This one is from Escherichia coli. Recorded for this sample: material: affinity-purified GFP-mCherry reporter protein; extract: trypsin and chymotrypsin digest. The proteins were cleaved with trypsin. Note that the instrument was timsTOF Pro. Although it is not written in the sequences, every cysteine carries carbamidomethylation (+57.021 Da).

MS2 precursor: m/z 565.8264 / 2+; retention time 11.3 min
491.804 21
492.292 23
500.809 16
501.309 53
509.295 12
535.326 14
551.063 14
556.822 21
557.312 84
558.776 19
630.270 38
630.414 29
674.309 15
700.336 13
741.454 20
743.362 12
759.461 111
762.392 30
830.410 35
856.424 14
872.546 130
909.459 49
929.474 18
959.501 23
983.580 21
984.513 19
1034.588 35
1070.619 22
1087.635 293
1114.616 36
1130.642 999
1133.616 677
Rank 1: [Carbamyl]-SQLEEIIKK (90%)
Modified residues: carbamylation on the N-terminus
Chemical formula: C49H87N13O17
Monoisotopic mass: 1129.6343 Da
Mass error: +3.5 ppm
Explained intensity: 53%
Bond coverage: 7 of 8
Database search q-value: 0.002
From protein: Universal stress protein F (uspF, P0A4P7)
Taxon: Escherichia coli
Fragment ions:
precursor 1130.642
y7 872.546
y6 759.461
precursor-NH3^2 557.312
b5 630.270
y5 630.414
y8-NH3^2 492.292
y8-H2O^2 491.804
y8-NH3 983.580
precursor-H2O^2 556.822
y6-H2O 741.454
y8^2 500.809
b7 856.424
b6 743.362